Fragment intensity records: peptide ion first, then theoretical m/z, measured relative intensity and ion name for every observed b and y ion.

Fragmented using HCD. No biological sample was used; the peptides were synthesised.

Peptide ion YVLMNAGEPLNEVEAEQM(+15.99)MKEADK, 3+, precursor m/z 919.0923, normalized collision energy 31
	147.113 | 0.194 "y1"
	262.140 | 0.078 "y2"
	263.139 | 1.000 "b2"
	333.177 | 0.075 "y3"
	376.223 | 0.367 "b3"
	462.219 | 0.126 "y4"
	590.314 | 0.091 "y5"
	834.366 | 0.138 "y14²⁺"
	868.390 | 0.076 "y7"
	939.435 | 0.434 "y16²⁺"
	1032.467 | 0.079 "y18²⁺"
	1067.985 | 0.063 "y19²⁺"
	1088.544 | 0.079 "b10"
	1125.491 | 0.203 "y9"
	1196.529 | 0.163 "y10"
	1325.571 | 0.152 "y11"
	1424.640 | 0.115 "y12"

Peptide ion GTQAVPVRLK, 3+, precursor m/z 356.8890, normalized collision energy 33
	147.113 | 0.228 "y1"
	159.076 | 0.094 "b2"
	260.197 | 0.091 "y2"
	287.135 | 0.021 "b3"
	306.713 | 0.553 "y5²⁺"
	356.247 | 0.026 "y6²⁺"
	416.298 | 0.124 "y3"
	515.366 | 0.244 "y4"
	612.419 | 1.000 "y5"
	711.488 | 0.122 "y6"
	782.525 | 0.043 "y7"

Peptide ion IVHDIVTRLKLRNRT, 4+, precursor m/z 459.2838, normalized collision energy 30
	120.066 | 0.092 "y1"
	213.160 | 0.045 "b2"
	350.219 | 0.024 "b3"
	419.602 | 0.012 "y10³⁺"
	457.297 | 0.124 "y11³⁺"
	495.639 | 0.188 "y12³⁺"
	520.323 | 0.014 "b13³⁺"
	541.325 | 1.000 "y13³⁺"
	574.348 | 0.344 "y14³⁺"
	685.441 | 0.018 "y11²⁺"
	742.955 | 0.020 "y12²⁺"

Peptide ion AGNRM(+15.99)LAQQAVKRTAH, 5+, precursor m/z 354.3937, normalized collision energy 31
	129.066 | 0.117 "b2"
	156.077 | 1.000 "y1"
	227.114 | 0.074 "y2"
	273.626 | 0.020 "b5²⁺"
	306.682 | 0.111 "y5²⁺"
	330.168 | 0.050 "b6²⁺"
	356.217 | 0.172 "y6²⁺"
	365.687 | 0.015 "b7²⁺"
	391.735 | 0.207 "y7²⁺"
	399.210 | 0.061 "b4"
	429.716 | 0.013 "b8²⁺"
	455.764 | 0.074 "y8²⁺"
	484.263 | 0.123 "y4"
	509.284 | 0.012 "y13³⁺"
	519.794 | 0.058 "y9²⁺"
	538.295 | 0.059 "b15³⁺"
	546.245 | 0.062 "b5"
	555.312 | 0.088 "y10²⁺"
	612.358 | 0.241 "y5"
	659.329 | 0.079 "b6"
	711.426 | 0.133 "y6"
	730.366 | 0.036 "b7"
	782.463 | 0.141 "y7"
	910.522 | 0.029 "y8"

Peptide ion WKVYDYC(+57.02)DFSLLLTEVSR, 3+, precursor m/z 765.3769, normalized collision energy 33
	158.094 | 0.022 "b2²⁺"
	175.119 | 0.099 "y1"
	262.151 | 0.098 "y2"
	315.182 | 0.076 "b2"
	361.219 | 0.172 "y3"
	414.250 | 0.060 "b3"
	490.262 | 0.243 "y4"
	565.734 | 0.037 "b8²⁺"
	577.313 | 0.037 "b4"
	591.310 | 0.882 "y5"
	682.784 | 0.062 "b10²⁺"
	692.340 | 0.066 "b5"
	704.394 | 1.000 "y6"
	739.326 | 0.037 "b11²⁺"
	817.478 | 0.553 "y7"
	855.404 | 0.057 "b6"
	930.562 | 0.184 "y8"
	1017.594 | 0.210 "y9"
	1130.461 | 0.107 "b8"
	1164.662 | 0.051 "y10"
	1277.530 | 0.035 "b9"
	1279.689 | 0.030 "y11"
	1364.562 | 0.079 "b10"
	1477.646 | 0.071 "b11"

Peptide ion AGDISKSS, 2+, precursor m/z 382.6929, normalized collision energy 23
	106.050 | 0.111 "y1"
	129.066 | 0.549 "b2"
	193.082 | 0.075 "y2"
	244.093 | 0.667 "b3"
	321.177 | 0.159 "y3"
	347.174 | 0.052 "y7²⁺"
	408.209 | 1.000 "y4"
	521.293 | 0.487 "y5"
	636.320 | 0.576 "y6"
	659.336 | 0.058 "b7"
	693.341 | 0.624 "y7"

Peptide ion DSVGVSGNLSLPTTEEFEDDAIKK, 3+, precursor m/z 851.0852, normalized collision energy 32
	147.113 | 0.076 "y1"
	203.066 | 0.299 "b2"
	275.208 | 0.180 "y2"
	302.135 | 0.184 "b3"
	359.156 | 0.769 "b4"
	388.292 | 0.043 "y3"
	458.225 | 0.107 "b5"
	459.329 | 0.119 "y4"
	483.251 | 0.051 "y8²⁺"
	545.257 | 0.029 "b6"
	574.356 | 0.129 "y5"
	612.293 | 0.021 "y10²⁺"
	662.817 | 0.048 "y11²⁺"
	689.383 | 0.100 "y6"
	713.341 | 0.038 "y12²⁺"
	761.867 | 0.509 "y13²⁺"
	818.409 | 0.176 "y14²⁺"
	818.425 | 0.176 "y7"
	829.405 | 0.030 "b9"
	861.925 | 0.072 "y15²⁺"
	918.467 | 0.023 "y16²⁺"
	965.494 | 0.157 "y8"
	1004.000 | 0.032 "y18²⁺"
	1047.516 | 0.075 "y19²⁺"
	1094.536 | 0.117 "y9"
	1125.560 | 0.030 "y21²⁺"
	1126.574 | 0.017 "b12"
	1223.579 | 0.098 "y10"
	1324.627 | 0.107 "y11"
	1425.674 | 0.074 "y12"
	1522.727 | 1.000 "y13"
	1635.811 | 0.093 "y14"
	1722.843 | 0.095 "y15"

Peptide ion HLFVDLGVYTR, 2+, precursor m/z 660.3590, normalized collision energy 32
	175.119 | 0.046 "y1"
	251.150 | 0.666 "b2"
	276.167 | 0.010 "y2"
	398.219 | 0.096 "b3"
	439.230 | 0.025 "y3"
	497.287 | 0.035 "b4"
	538.298 | 0.015 "y4"
	595.320 | 0.072 "y5"
	612.314 | 0.043 "b5"
	708.404 | 0.304 "y6"
	725.398 | 0.018 "b6"
	782.420 | 0.014 "b7"
	823.431 | 0.166 "y7"
	881.488 | 0.017 "b8"
	922.499 | 0.224 "y8"
	1044.551 | 0.004 "b9"
	1069.568 | 1.000 "y9"
	1182.652 | 0.269 "y10"

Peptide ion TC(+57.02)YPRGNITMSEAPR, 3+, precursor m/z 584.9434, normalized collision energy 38
	175.119 | 0.948 "y1"
	262.086 | 0.537 "b2"
	272.172 | 0.297 "y2"
	343.209 | 0.547 "y3"
	472.251 | 0.215 "y4"
	559.283 | 1.000 "y5"
	616.314 | 0.082 "y11²⁺"
	664.841 | 0.563 "y12²⁺"
	690.324 | 0.821 "y6"
	746.372 | 0.981 "y13²⁺"
	791.372 | 0.556 "y7"
	826.388 | 0.214 "y14²⁺"
	849.367 | 0.424 "b7"
	962.451 | 0.088 "b8"
	1075.520 | 0.203 "y10"

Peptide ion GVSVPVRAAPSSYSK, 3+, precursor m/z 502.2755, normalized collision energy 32
	147.113 | 0.112 "y1"
	157.097 | 0.188 "b2"
	199.108 | 0.032 "y3²⁺"
	234.145 | 0.140 "y2"
	244.129 | 0.069 "b3"
	334.666 | 0.011 "y6²⁺"
	397.208 | 0.031 "y3"
	484.240 | 0.036 "y4"
	571.272 | 0.015 "y5"
	581.814 | 0.811 "y11²⁺"
	631.349 | 0.097 "y12²⁺"
	668.325 | 0.087 "y6"
	674.865 | 1.000 "y13²⁺"
	739.362 | 0.013 "y7"
	1162.621 | 0.045 "y11"

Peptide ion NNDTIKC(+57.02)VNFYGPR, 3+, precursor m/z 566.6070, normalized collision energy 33
	165.100 | 0.014 "y3²⁺"
	175.119 | 0.112 "y1"
	229.093 | 0.219 "b2"
	246.632 | 0.042 "y4²⁺"
	272.172 | 0.103 "y2"
	320.166 | 0.037 "y5²⁺"
	329.193 | 0.968 "y3"
	344.120 | 0.075 "b3"
	445.168 | 0.068 "b4"
	492.257 | 1.000 "y4"
	506.737 | 0.010 "y8²⁺"
	530.248 | 0.018 "b9²⁺"
	558.252 | 0.029 "b5"
	570.785 | 0.444 "y9²⁺"
	603.782 | 0.013 "b10²⁺"
	627.327 | 0.119 "y10²⁺"
	639.325 | 0.699 "y5"
	677.850 | 0.132 "y11²⁺"
	686.347 | 0.015 "b6"
	735.364 | 0.277 "y12²⁺"
	753.368 | 0.651 "y6"
	792.385 | 0.108 "y13²⁺"
	846.377 | 0.073 "b7"
	852.436 | 0.223 "y7"
	945.446 | 0.038 "b8"
	1012.467 | 0.544 "y8"
	1059.489 | 0.051 "b9"
	1140.562 | 0.203 "y9"
	1253.646 | 0.010 "y10"

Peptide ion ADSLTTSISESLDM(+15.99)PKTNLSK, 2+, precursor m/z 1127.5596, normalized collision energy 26
	234.145 | 0.220 "y2"
	274.103 | 0.145 "b3"
	461.272 | 0.139 "y4"
	488.235 | 0.273 "b5"
	562.320 | 0.216 "y5"
	589.283 | 0.143 "b6"
	787.467 | 0.711 "y7"
	833.422 | 0.111 "y15²⁺"
	883.946 | 0.183 "y16²⁺"
	934.503 | 0.741 "y8"
	1034.528 | 0.346 "y19²⁺"
	1049.530 | 0.351 "y9"
	1249.646 | 0.352 "y11"
	1320.617 | 0.249 "b13"
	1378.688 | 0.224 "y12"
	1465.720 | 1.000 "y13"
	1578.804 | 0.102 "y14"
	1766.884 | 0.160 "y16"
	1867.932 | 0.124 "y17"